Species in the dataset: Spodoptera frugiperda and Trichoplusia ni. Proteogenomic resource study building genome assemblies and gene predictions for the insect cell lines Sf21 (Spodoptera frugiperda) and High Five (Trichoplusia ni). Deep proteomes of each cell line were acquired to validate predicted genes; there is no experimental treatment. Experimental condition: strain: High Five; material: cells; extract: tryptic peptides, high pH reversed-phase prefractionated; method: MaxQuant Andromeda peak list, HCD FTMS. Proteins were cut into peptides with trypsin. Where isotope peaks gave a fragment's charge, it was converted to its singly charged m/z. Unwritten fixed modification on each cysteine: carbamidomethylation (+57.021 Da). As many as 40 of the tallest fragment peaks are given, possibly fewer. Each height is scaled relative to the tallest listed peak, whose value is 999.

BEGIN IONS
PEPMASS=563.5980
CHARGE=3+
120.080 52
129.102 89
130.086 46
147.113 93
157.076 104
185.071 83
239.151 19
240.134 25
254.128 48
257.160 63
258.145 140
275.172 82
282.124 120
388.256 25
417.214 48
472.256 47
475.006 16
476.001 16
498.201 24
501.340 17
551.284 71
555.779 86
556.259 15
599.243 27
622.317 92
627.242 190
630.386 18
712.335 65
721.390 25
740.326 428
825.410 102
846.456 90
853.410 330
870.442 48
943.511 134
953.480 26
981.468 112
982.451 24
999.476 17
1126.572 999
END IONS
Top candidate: AGFYEEAAEVAFEQK (prob. 90%)
Modifications: none | Formula: C77H109N17O26 | Theoretical neutral mass: 1687.7730 Da | Share of listed intensity explained: 19% | Bonds covered: 5 of 14 | Measured neutral mass: 1687.772 Da
Peak identities:
y1 147.113
y2 275.172
y4 551.284
y5 622.317
y6 721.390
y1-H2O 129.102
y1-NH3 130.086
y2-H2O 257.160
y2-NH3 258.145
Imm-F 120.080